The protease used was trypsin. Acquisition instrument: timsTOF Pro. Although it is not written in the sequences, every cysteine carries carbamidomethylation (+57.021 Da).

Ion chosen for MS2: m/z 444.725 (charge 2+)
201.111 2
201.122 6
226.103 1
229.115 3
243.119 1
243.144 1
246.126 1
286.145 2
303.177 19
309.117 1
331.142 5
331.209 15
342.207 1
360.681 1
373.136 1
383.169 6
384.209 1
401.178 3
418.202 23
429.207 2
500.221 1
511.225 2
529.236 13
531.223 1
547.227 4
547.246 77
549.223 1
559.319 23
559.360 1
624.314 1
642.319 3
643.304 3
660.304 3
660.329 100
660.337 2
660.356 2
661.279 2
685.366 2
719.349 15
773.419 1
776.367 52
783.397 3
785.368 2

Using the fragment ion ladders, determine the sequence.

With a charge of 2+, the precursor at m/z 444.725 amounts to 887.435 Da as a neutral molecule.

y series read C-terminus first; origin at water plus a proton (19.018):
y 303.177: +284.159 = a gap (could be Q + R, in either order)
y 418.202: +115.025 = D
y 547.246: +129.044 = E
y 660.329: +113.083 = L/I
y 773.419: +113.090 = L/I
Difference between MH+ and the last y ion: 115.02 = D

Stepping through the b ions from the N-terminus, beginning from a proton (1.007):
b2 229.115: +228.108 = a gap (could be D + L/I, or E + V, or M + P, in either order)
b3 342.207: +113.092 = L/I
b 643.304: +301.097 = a gap (could be D + W, in either order)
Mass difference, last b ion to MH+ minus H2O: 227.13 = a gap (could be A + R, or L/I + N, or Q + V, in either order)

Between the cleavages of b 643.304 and y 303.177, by the precursor mass: 57.03 = G

Sequence with mass gaps: DLLEDG<227.13>. L = Leu or Ile.

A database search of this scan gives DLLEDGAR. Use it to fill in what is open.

AR accounts for the 227.13 gap (calc. 227.138).
Calculated mass 887.435 Da; observed 887.435 Da.

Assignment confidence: 99%
Identified fragments:
- a2, 201.122
- b2, 229.115
- y3-NH3, 286.145
- y3, 303.177
- b3, 342.207
- internal EDGA, 373.136
- y4-NH3, 401.178
- y4, 418.202
- y5-H2O, 529.236
- y5, 547.246
- y6-H2O, 642.319
- b6, 643.304
- y6, 660.329
- y7, 773.419